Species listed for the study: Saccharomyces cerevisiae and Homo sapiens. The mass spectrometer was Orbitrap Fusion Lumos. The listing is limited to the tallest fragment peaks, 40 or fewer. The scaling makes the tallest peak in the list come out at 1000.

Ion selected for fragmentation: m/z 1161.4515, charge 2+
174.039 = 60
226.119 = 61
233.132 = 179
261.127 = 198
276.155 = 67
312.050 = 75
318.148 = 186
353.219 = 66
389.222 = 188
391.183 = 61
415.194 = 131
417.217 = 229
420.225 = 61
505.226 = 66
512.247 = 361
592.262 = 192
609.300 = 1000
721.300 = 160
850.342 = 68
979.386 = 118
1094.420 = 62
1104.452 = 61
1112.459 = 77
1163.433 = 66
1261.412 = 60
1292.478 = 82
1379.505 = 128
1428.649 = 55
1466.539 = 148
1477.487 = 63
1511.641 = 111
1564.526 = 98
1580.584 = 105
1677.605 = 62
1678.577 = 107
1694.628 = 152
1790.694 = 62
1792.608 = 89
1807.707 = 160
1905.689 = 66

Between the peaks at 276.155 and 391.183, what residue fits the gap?
It works out to 115.028, which fits aspartate (D) (residue mass 115.027).

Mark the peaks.
276.155 y2+ +EK, 391.183 y3+ +D, 505.226 y4+ +N, 592.262 y5+ +S, 721.300 y6+ +E, 850.342 y7+ +E, 979.386 y8+ +E, 1094.420 y9+ +D, 1261.412 y10+ +S[Phospho], 1477.487 y12+ +SE, 1564.526 y13+ +S, 1792.608 y15+ +NN, 1905.689 y16+ +L, 261.127 b2+ +M[Oxidation]I, 318.148 b3+ +G, 417.217 b4+ +V, 1163.433 y10-H3PO4+, 1292.478 y11-H3PO4+, 1379.505 y12-H3PO4+, 1466.539 y13-H3PO4+, 1580.584 y14-H3PO4+, 1694.628 y15-H3PO4+, 1807.707 y16-H3PO4+, 353.219 b4-CH4SO+, 233.132 a2+, 389.222 a4+, 1112.459 prec-H3PO4++

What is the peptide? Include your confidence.
M[Oxidation]IGVLNNSSES[Phospho]DEEESNDEK
Confidence: 0.95
Could also be: none close

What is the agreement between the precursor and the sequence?
Computed m/z 1161.4518, giving -0.2 ppm error.

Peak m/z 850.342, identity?
The peak at m/z 850.342 is assigned to y7+, which represents the last 7 residues (EESNDEK), charge 1+.